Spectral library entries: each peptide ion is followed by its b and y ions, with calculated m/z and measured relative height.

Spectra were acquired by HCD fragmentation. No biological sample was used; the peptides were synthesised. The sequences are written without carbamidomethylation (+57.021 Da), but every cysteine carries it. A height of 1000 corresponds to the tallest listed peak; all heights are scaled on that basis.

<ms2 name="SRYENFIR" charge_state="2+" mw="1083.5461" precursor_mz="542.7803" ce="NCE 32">
<peaks>
<ion mz="175.1190" height="900" annotation="y1"/>
<ion mz="244.1404" height="190" annotation="b2"/>
<ion mz="288.2030" height="90" annotation="y2"/>
<ion mz="325.6483" height="30" annotation="b5(2+)"/>
<ion mz="399.1825" height="50" annotation="b6(2+)"/>
<ion mz="421.2138" height="20" annotation="y6(2+)"/>
<ion mz="435.2714" height="90" annotation="y3"/>
<ion mz="499.2643" height="50" annotation="y7(2+)"/>
<ion mz="536.2463" height="200" annotation="b4"/>
<ion mz="549.3143" height="450" annotation="y4"/>
<ion mz="650.2892" height="460" annotation="b5"/>
<ion mz="678.3569" height="350" annotation="y5"/>
<ion mz="797.3577" height="800" annotation="b6"/>
<ion mz="841.4203" height="1000" annotation="y6"/>
<ion mz="910.4418" height="390" annotation="b7"/>
</peaks>
</ms2>

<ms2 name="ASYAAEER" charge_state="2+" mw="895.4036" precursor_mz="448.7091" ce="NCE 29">
<peaks>
<ion mz="159.0764" height="220" annotation="b2"/>
<ion mz="175.1190" height="240" annotation="y1"/>
<ion mz="304.1616" height="150" annotation="y2"/>
<ion mz="322.1397" height="120" annotation="b3"/>
<ion mz="369.6745" height="170" annotation="y6(2+)"/>
<ion mz="433.2041" height="130" annotation="y3"/>
<ion mz="504.2412" height="780" annotation="y4"/>
<ion mz="575.2784" height="1000" annotation="y5"/>
<ion mz="738.3417" height="590" annotation="y6"/>
<ion mz="825.3737" height="150" annotation="y7"/>
</peaks>
</ms2>

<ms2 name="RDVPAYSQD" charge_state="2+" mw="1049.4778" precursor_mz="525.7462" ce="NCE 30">
<peaks>
<ion mz="134.0448" height="50" annotation="y1"/>
<ion mz="234.6319" height="30" annotation="b4(2+)"/>
<ion mz="262.1034" height="170" annotation="y2"/>
<ion mz="272.1353" height="50" annotation="b2"/>
<ion mz="349.1354" height="160" annotation="y3"/>
<ion mz="351.6821" height="70" annotation="b6(2+)"/>
<ion mz="371.2037" height="260" annotation="b3"/>
<ion mz="395.1981" height="90" annotation="b7(2+)"/>
<ion mz="459.2274" height="30" annotation="b8(2+)"/>
<ion mz="512.1987" height="30" annotation="y4"/>
<ion mz="539.2936" height="900" annotation="b5"/>
<ion mz="680.2886" height="80" annotation="y6"/>
<ion mz="702.3569" height="1000" annotation="b6"/>
<ion mz="789.3890" height="330" annotation="b7"/>
<ion mz="917.4476" height="40" annotation="b8"/>
</peaks>
</ms2>

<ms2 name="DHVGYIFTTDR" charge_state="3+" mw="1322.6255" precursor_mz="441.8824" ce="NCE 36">
<peaks>
<ion mz="175.1190" height="600" annotation="y1"/>
<ion mz="253.0931" height="1000" annotation="b2"/>
<ion mz="290.1459" height="110" annotation="y2"/>
<ion mz="320.1585" height="20" annotation="y5(2+)"/>
<ion mz="352.1616" height="420" annotation="b3"/>
<ion mz="391.1936" height="350" annotation="y3"/>
<ion mz="409.1830" height="550" annotation="b4"/>
<ion mz="492.2412" height="710" annotation="y4"/>
<ion mz="572.2463" height="410" annotation="b5"/>
<ion mz="639.3097" height="360" annotation="y5"/>
<ion mz="685.3304" height="80" annotation="b6"/>
</peaks>
</ms2>

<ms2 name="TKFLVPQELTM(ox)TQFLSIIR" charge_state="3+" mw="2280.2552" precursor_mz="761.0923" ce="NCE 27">
<peaks>
<ion mz="175.1190" height="90" annotation="y1"/>
<ion mz="230.1499" height="140" annotation="b2"/>
<ion mz="288.2030" height="70" annotation="y2"/>
<ion mz="377.2183" height="60" annotation="b3"/>
<ion mz="401.2871" height="70" annotation="y3"/>
<ion mz="472.2660" height="40" annotation="b8(2+)"/>
<ion mz="488.3191" height="380" annotation="y4"/>
<ion mz="490.3024" height="150" annotation="b4"/>
<ion mz="562.8102" height="30" annotation="y9(2+)"/>
<ion mz="589.3708" height="770" annotation="b5"/>
<ion mz="601.4032" height="240" annotation="y5"/>
<ion mz="613.3341" height="50" annotation="y10(2+)"/>
<ion mz="652.8496" height="20" annotation="b11(2+)"/>
<ion mz="669.8762" height="20" annotation="y11(2+)"/>
<ion mz="686.4236" height="20" annotation="b6"/>
<ion mz="748.4716" height="440" annotation="y6"/>
<ion mz="767.4027" height="20" annotation="b13(2+)"/>
<ion mz="798.4267" height="20" annotation="y13(2+)"/>
<ion mz="814.4822" height="30" annotation="b7"/>
<ion mz="840.9369" height="20" annotation="b14(2+)"/>
<ion mz="846.9531" height="1000" annotation="y14(2+)"/>
<ion mz="876.5302" height="180" annotation="y7"/>
<ion mz="896.4873" height="70" annotation="y15(2+)"/>
<ion mz="897.4789" height="30" annotation="b15(2+)"/>
<ion mz="943.5247" height="80" annotation="b8"/>
<ion mz="977.5778" height="250" annotation="y8"/>
<ion mz="1056.6088" height="60" annotation="b9"/>
<ion mz="1124.6133" height="100" annotation="y9"/>
<ion mz="1157.6565" height="30" annotation="b10"/>
<ion mz="1225.6609" height="140" annotation="y10"/>
<ion mz="1304.6919" height="20" annotation="b11"/>
<ion mz="1338.7450" height="50" annotation="y11"/>
<ion mz="1405.7396" height="20" annotation="b12"/>
<ion mz="1467.7876" height="60" annotation="y12"/>
</peaks>
</ms2>

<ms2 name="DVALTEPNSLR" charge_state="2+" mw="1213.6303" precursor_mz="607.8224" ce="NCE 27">
<peaks>
<ion mz="175.1190" height="70" annotation="y1"/>
<ion mz="215.1026" height="400" annotation="b2"/>
<ion mz="286.1397" height="650" annotation="b3"/>
<ion mz="293.6690" height="30" annotation="y5(2+)"/>
<ion mz="375.2350" height="10" annotation="y3"/>
<ion mz="399.2238" height="100" annotation="b4"/>
<ion mz="408.7141" height="30" annotation="y7(2+)"/>
<ion mz="465.2562" height="20" annotation="y8(2+)"/>
<ion mz="500.2715" height="60" annotation="b5"/>
<ion mz="500.7747" height="20" annotation="y9(2+)"/>
<ion mz="550.3090" height="40" annotation="y10(2+)"/>
<ion mz="586.3307" height="700" annotation="y5"/>
<ion mz="629.3141" height="20" annotation="b6"/>
<ion mz="715.3734" height="320" annotation="y6"/>
<ion mz="816.4210" height="1000" annotation="y7"/>
<ion mz="929.5051" height="330" annotation="y8"/>
<ion mz="1000.5422" height="340" annotation="y9"/>
</peaks>
</ms2>

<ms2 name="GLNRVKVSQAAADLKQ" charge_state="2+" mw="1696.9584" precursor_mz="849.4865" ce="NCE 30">
<peaks>
<ion mz="147.0764" height="120" annotation="y1"/>
<ion mz="171.1128" height="10" annotation="b2"/>
<ion mz="275.1714" height="450" annotation="y2"/>
<ion mz="285.1557" height="20" annotation="b3"/>
<ion mz="388.2554" height="360" annotation="y3"/>
<ion mz="441.2568" height="80" annotation="b4"/>
<ion mz="503.2824" height="90" annotation="y4"/>
<ion mz="527.3118" height="50" annotation="b10(2+)"/>
<ion mz="540.3253" height="120" annotation="b5"/>
<ion mz="562.8304" height="80" annotation="b11(2+)"/>
<ion mz="574.3195" height="100" annotation="y5"/>
<ion mz="598.3489" height="100" annotation="b12(2+)"/>
<ion mz="645.3566" height="100" annotation="y6"/>
<ion mz="655.8624" height="1000" annotation="b13(2+)"/>
<ion mz="668.4202" height="150" annotation="b6"/>
<ion mz="712.4044" height="310" annotation="b14(2+)"/>
<ion mz="716.3937" height="40" annotation="y7"/>
<ion mz="767.4886" height="250" annotation="b7"/>
<ion mz="776.4519" height="850" annotation="b15(2+)"/>
<ion mz="854.5207" height="50" annotation="b8"/>
<ion mz="931.4843" height="90" annotation="y9"/>
<ion mz="982.5792" height="110" annotation="b9"/>
<ion mz="1030.5527" height="40" annotation="y10"/>
<ion mz="1053.6163" height="140" annotation="b10"/>
<ion mz="1124.6534" height="140" annotation="b11"/>
<ion mz="1158.6477" height="20" annotation="y11"/>
<ion mz="1195.6906" height="170" annotation="b12"/>
<ion mz="1310.7175" height="660" annotation="b13"/>
<ion mz="1423.8016" height="210" annotation="b14"/>
</peaks>
</ms2>

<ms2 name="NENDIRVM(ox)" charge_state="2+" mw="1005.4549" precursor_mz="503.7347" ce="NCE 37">
<peaks>
<ion mz="166.0532" height="300" annotation="y1"/>
<ion mz="244.0928" height="330" annotation="b2"/>
<ion mz="265.1216" height="190" annotation="y2"/>
<ion mz="421.2228" height="630" annotation="y3"/>
<ion mz="534.3068" height="1000" annotation="y4"/>
<ion mz="649.3338" height="440" annotation="y5"/>
<ion mz="763.3767" height="600" annotation="y6"/>
</peaks>
</ms2>

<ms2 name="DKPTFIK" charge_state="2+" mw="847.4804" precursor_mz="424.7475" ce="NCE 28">
<peaks>
<ion mz="147.1128" height="130" annotation="y1"/>
<ion mz="244.1292" height="130" annotation="b2"/>
<ion mz="260.1969" height="50" annotation="y2"/>
<ion mz="303.1865" height="80" annotation="y5(2+)"/>
<ion mz="367.2340" height="190" annotation="y6(2+)"/>
<ion mz="407.2653" height="60" annotation="y3"/>
<ion mz="508.3130" height="50" annotation="y4"/>
<ion mz="589.2980" height="30" annotation="b5"/>
<ion mz="605.3657" height="1000" annotation="y5"/>
<ion mz="702.3821" height="20" annotation="b6"/>
</peaks>
</ms2>

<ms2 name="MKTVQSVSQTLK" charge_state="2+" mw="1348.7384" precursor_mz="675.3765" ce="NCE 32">
<peaks>
<ion mz="147.1128" height="180" annotation="y1"/>
<ion mz="260.1427" height="630" annotation="b2"/>
<ion mz="260.1969" height="120" annotation="y2"/>
<ion mz="338.1783" height="160" annotation="b6(2+)"/>
<ion mz="361.1904" height="280" annotation="b3"/>
<ion mz="361.2445" height="120" annotation="y3"/>
<ion mz="460.2588" height="100" annotation="b4"/>
<ion mz="489.3031" height="70" annotation="y4"/>
<ion mz="545.7817" height="20" annotation="b10(2+)"/>
<ion mz="576.3351" height="340" annotation="y5"/>
<ion mz="588.3174" height="70" annotation="b5"/>
<ion mz="609.8563" height="310" annotation="y11(2+)"/>
<ion mz="762.4356" height="510" annotation="y7"/>
<ion mz="774.4178" height="40" annotation="b7"/>
<ion mz="861.4499" height="30" annotation="b8"/>
<ion mz="890.4942" height="520" annotation="y8"/>
<ion mz="989.5626" height="440" annotation="y9"/>
<ion mz="1090.6102" height="1000" annotation="y10"/>
<ion mz="1203.6401" height="30" annotation="b11"/>
<ion mz="1218.7052" height="40" annotation="y11"/>
</peaks>
</ms2>

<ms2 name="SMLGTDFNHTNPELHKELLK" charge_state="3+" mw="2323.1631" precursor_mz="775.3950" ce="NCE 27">
<peaks>
<ion mz="147.1128" height="50" annotation="y1"/>
<ion mz="219.0798" height="570" annotation="b2"/>
<ion mz="260.1969" height="20" annotation="y2"/>
<ion mz="332.1638" height="120" annotation="b3"/>
<ion mz="373.2809" height="30" annotation="y3"/>
<ion mz="384.2423" height="20" annotation="y6(2+)"/>
<ion mz="389.1853" height="40" annotation="b4"/>
<ion mz="440.7844" height="40" annotation="y7(2+)"/>
<ion mz="490.2330" height="10" annotation="b5"/>
<ion mz="502.3235" height="40" annotation="y4"/>
<ion mz="553.8320" height="90" annotation="y9(2+)"/>
<ion mz="605.2599" height="20" annotation="b6"/>
<ion mz="610.8535" height="20" annotation="y10(2+)"/>
<ion mz="630.4185" height="30" annotation="y5"/>
<ion mz="661.3774" height="20" annotation="y11(2+)"/>
<ion mz="729.9068" height="40" annotation="y12(2+)"/>
<ion mz="786.9283" height="50" annotation="y13(2+)"/>
<ion mz="860.4625" height="130" annotation="y14(2+)"/>
<ion mz="880.5615" height="50" annotation="y7"/>
<ion mz="917.9760" height="150" annotation="y15(2+)"/>
<ion mz="968.4998" height="170" annotation="y16(2+)"/>
<ion mz="976.4520" height="20" annotation="b17(2+)"/>
<ion mz="997.0105" height="1000" annotation="y17(2+)"/>
<ion mz="1053.5526" height="710" annotation="y18(2+)"/>
<ion mz="1089.5360" height="30" annotation="b19(2+)"/>
<ion mz="1106.6569" height="80" annotation="y9"/>
<ion mz="1218.5208" height="30" annotation="b11"/>
<ion mz="1220.6997" height="20" annotation="y10"/>
<ion mz="1321.7474" height="20" annotation="y11"/>
<ion mz="1444.6162" height="10" annotation="b13"/>
<ion mz="1458.8064" height="10" annotation="y12"/>
</peaks>
</ms2>

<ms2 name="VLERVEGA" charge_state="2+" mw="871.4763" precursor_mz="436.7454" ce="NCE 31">
<peaks>
<ion mz="147.0764" height="110" annotation="y2"/>
<ion mz="213.1598" height="90" annotation="b2"/>
<ion mz="387.2112" height="10" annotation="y7(2+)"/>
<ion mz="498.3035" height="80" annotation="b4"/>
<ion mz="531.2885" height="120" annotation="y5"/>
<ion mz="597.3719" height="30" annotation="b5"/>
<ion mz="660.3311" height="1000" annotation="y6"/>
<ion mz="726.4145" height="80" annotation="b6"/>
<ion mz="773.4152" height="760" annotation="y7"/>
<ion mz="783.4359" height="40" annotation="b7"/>
</peaks>
</ms2>